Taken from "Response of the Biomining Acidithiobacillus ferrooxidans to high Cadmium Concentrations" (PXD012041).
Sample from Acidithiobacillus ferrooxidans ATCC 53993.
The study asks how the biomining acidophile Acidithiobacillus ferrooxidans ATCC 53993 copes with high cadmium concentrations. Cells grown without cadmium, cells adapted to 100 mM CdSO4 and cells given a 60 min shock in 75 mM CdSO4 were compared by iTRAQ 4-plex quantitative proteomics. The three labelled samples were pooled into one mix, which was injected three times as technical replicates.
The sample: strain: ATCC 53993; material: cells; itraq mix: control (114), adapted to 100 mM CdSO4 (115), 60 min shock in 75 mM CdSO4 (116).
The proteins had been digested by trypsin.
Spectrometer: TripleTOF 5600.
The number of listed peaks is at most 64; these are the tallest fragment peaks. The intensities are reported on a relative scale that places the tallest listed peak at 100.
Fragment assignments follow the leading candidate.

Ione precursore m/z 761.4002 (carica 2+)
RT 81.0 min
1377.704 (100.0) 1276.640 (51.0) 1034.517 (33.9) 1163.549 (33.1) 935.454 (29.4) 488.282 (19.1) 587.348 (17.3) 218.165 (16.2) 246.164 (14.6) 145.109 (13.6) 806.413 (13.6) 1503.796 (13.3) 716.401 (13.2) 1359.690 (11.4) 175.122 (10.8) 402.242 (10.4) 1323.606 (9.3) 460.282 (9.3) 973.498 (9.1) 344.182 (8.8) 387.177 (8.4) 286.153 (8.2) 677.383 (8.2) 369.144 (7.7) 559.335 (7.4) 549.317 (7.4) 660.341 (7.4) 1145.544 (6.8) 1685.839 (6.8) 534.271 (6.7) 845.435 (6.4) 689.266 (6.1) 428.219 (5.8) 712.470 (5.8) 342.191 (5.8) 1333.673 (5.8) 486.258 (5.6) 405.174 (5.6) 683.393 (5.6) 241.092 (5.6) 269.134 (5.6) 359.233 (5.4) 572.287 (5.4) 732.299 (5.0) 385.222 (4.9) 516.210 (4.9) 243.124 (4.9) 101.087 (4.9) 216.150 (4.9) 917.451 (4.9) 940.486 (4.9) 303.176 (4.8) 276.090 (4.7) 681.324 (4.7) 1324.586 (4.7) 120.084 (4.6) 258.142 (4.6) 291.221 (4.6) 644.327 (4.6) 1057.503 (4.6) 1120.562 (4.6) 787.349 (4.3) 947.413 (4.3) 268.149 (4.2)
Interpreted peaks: whole tag at 145.11 | y1 at 175.12 | a1 at 218.17 | y2-17 at 286.15 | y2 at 303.18 | y3-17 at 385.22 | y3 at 402.24 | internal-EQF at 405.17 | a3 at 460.28 | b3 at 488.28 | y4 at 549.32 | b4 at 587.35 | y5-17 at 660.34 | y5 at 677.38 | b5 at 716.40 | y6 at 806.41 | b6 at 845.44 | y7-18 at 917.45 | y7 at 935.45 | b7 at 973.50 | y8 at 1034.52 | b8 at 1120.56 | y9-18 at 1145.54 | y9 at 1163.55 | y10 at 1276.64
Proposed peptides:
- (itraq4)-TLEVEEQFVQR (confidence 99%)
Chemical formula: C64[13C]3H108N17[15N]O22
Theoretical neutral mass: 1520.7957 Da
Share of listed intensity explained: 51%
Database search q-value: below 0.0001
Protein: 3'-5' exonuclease (DN052_00610, A0A2W1KGQ3)
Location: 31-41
Observed mass: 1520.786 Da
Order not shown by the fragments: none